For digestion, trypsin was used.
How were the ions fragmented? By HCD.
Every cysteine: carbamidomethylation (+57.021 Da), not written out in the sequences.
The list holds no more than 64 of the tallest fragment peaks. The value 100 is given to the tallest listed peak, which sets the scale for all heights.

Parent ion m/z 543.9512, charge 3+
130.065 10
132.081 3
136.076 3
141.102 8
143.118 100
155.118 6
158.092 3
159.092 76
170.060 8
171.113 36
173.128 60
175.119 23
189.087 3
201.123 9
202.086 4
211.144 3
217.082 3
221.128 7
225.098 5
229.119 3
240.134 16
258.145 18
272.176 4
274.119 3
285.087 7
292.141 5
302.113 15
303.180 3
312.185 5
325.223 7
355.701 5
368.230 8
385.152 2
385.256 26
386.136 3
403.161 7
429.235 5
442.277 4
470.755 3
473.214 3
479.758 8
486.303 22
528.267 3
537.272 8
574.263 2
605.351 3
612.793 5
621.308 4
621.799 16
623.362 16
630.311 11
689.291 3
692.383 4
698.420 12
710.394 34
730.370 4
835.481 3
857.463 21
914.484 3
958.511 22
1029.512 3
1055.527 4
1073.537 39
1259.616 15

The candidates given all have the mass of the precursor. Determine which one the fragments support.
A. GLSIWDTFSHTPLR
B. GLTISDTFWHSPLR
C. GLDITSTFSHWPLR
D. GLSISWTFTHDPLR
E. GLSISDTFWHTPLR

A
b and y ions matched to peaks: 18 for A, 4 for B, 4 for C, 7 for D and 10 for E.

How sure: 0.99
What each peak is: 143.118 -> a2+ | 158.092 -> y1-NH3+ | 159.092 -> imm. W | 171.113 -> b2+ | 173.128 -> int LS-CO | 175.119 -> y1+ | 189.087 -> int DT-CO | 201.123 -> int LS | 211.144 -> int PL | 217.082 -> int DT | 225.098 -> int SH | 240.134 -> b3-H2O+ | 258.145 -> b3+ | 274.119 -> int WD-CO | 302.113 -> int WD | 303.180 -> y5-H2O++ | 312.185 -> y5++ | 355.701 -> y6++ | 368.230 -> y3-NH3+ | 385.152 -> int WDT-H2O | 385.256 -> y3+ | 403.161 -> int WDT | 429.235 -> y7++ | 470.755 -> y8-H2O++ | 473.214 -> int TFSH | 479.758 -> y8++ | 486.303 -> y4+ | 528.267 -> y9-H2O++ | 537.272 -> y9++ | 605.351 -> y5-H2O+ | 621.308 -> y10-H2O++ | 621.799 -> y10-NH3++ | 623.362 -> y5+ | 630.311 -> y10++ | 692.383 -> y6-H2O+ | 710.394 -> y6+ | 730.370 -> y12++ | 857.463 -> y7+ | 958.511 -> y8+ | 1055.527 -> y9-H2O+ | 1073.537 -> y9+ | 1259.616 -> y10+